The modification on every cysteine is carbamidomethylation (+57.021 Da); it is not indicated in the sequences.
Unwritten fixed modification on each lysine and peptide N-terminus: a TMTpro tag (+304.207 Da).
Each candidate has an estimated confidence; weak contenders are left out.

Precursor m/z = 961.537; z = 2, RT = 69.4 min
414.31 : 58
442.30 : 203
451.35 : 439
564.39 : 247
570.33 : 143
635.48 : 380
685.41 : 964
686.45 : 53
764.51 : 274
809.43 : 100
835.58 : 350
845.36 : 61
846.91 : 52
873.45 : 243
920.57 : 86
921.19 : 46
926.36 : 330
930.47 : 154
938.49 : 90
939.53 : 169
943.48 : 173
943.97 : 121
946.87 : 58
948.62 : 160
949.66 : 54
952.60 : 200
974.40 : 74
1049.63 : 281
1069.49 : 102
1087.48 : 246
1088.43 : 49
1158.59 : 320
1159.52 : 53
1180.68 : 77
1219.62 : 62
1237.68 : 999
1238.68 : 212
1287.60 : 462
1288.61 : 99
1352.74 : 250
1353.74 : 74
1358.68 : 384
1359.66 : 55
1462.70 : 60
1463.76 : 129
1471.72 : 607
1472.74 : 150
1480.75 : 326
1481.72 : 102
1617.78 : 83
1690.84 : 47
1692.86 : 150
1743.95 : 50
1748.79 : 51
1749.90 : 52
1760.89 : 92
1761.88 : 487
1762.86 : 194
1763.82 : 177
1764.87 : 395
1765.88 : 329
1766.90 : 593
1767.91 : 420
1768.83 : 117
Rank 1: HQDGMTLAEALK
Assignment confidence: 99%
Molecular formula: C71[13C]14H142N18[15N]4O25S
Theoretical neutral mass: 1921.0588 Da
Species: Streptomyces formicae
Residues the ladder does not order: none
Explained peaks:
414.31 : 58 = a1
442.30 : 203 = b1
451.35 : 439 = y1
564.39 : 247 = y2
570.33 : 143 = b2
635.48 : 380 = y3
685.41 : 964 = b3
686.45 : 53 = b3 13C
764.51 : 274 = y4
809.43 : 100 = none
835.58 : 350 = y5
845.36 : 61 = a5
846.91 : 52 = none
873.45 : 243 = b5
920.57 : 86 = none
921.19 : 46 = none
926.36 : 330 = none
930.47 : 154 = none
938.49 : 90 = none
939.53 : 169 = none
943.48 : 173 = none
943.97 : 121 = none
946.87 : 58 = none
948.62 : 160 = y6
949.66 : 54 = y6 13C
952.60 : 200 = p-H2O^2
974.40 : 74 = b6
1049.63 : 281 = y7
1069.49 : 102 = b7-H2O
1087.48 : 246 = b7
1088.43 : 49 = b7 13C
1158.59 : 320 = b8
1159.52 : 53 = b8 13C
1180.68 : 77 = y8
1219.62 : 62 = y9-H2O
1237.68 : 999 = y9
1238.68 : 212 = y9 13C
1287.60 : 462 = b9
1288.61 : 99 = b9 13C
1352.74 : 250 = y10
1353.74 : 74 = y10 13C
1358.68 : 384 = b10
1359.66 : 55 = b10 13C
1462.70 : 60 = y11-H2O
1463.76 : 129 = y11-NH3
1471.72 : 607 = b11
1472.74 : 150 = b11 13C
1480.75 : 326 = y11
1481.72 : 102 = y11 13C
1617.78 : 83 = none
1690.84 : 47 = none
1692.86 : 150 = none
1743.95 : 50 = none
1748.79 : 51 = none
1749.90 : 52 = none
1760.89 : 92 = none
1761.88 : 487 = none
1762.86 : 194 = none
1763.82 : 177 = none
1764.87 : 395 = none
1765.88 : 329 = none
1766.90 : 593 = none
1767.91 : 420 = none
1768.83 : 117 = none

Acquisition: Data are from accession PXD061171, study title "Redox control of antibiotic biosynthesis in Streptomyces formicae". Biological source: Streptomyces formicae. The sample: material: whole-cell biomass; medium: SFM agar; time: 5 days growth. Protease for the digest: trypsin. Measured on Orbitrap Eclipse (CID). Low-resolution MS/MS; allow 0.5 m/z on fragment masses.